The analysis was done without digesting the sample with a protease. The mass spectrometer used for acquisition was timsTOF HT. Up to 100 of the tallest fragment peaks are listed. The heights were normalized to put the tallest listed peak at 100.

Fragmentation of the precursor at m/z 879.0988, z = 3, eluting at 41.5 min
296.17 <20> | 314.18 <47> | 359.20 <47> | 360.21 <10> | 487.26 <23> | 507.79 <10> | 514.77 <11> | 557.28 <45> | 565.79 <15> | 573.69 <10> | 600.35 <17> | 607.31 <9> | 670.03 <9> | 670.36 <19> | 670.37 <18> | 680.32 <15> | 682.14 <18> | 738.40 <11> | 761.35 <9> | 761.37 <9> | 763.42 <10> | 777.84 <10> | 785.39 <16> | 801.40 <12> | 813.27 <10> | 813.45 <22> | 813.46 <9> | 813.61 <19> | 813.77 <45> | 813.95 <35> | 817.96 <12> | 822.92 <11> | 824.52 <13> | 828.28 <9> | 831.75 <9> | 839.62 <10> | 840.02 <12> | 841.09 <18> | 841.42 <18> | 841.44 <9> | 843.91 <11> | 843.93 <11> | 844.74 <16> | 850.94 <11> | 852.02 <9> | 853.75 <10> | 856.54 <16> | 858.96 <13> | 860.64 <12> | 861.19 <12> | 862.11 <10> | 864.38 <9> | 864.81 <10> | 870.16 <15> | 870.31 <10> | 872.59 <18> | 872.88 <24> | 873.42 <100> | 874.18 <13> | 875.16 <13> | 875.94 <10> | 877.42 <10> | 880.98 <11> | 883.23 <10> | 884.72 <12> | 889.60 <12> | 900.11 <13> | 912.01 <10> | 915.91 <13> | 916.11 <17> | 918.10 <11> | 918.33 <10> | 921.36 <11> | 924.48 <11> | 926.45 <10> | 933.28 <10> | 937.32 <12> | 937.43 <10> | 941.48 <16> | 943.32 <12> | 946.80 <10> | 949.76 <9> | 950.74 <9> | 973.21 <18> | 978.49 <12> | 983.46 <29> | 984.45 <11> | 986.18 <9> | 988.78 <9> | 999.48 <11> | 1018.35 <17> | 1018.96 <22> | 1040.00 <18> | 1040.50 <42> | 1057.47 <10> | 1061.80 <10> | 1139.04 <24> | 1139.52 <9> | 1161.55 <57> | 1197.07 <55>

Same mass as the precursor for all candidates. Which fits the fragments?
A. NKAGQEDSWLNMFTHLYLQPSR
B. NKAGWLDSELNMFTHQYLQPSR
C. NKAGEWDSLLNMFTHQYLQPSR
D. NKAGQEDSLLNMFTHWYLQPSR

NKAGWLDSELNMFTHQYLQPSR, labeled B.

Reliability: 0.99
Assignments: 873.42: precursor-NH3(3+) | 1161.55: y19(2+) | 1197.07: y20(2+) | 359.20: y3 | 314.18: b3 | 557.28: b5 | 1040.50: y17(2+)+i | 983.46: y16(2+) | 1139.04: b19(2+) | 487.26: y4 | 296.17: b3-H2O | 670.36: b6 | 1040.00: y17(2+) | 600.35: y5 | 785.39: b7 | 680.32: b12(2+) | 984.45: b9-NH3 | 514.77: y8(2+) | 763.42: y6 | 761.37: y12(2+)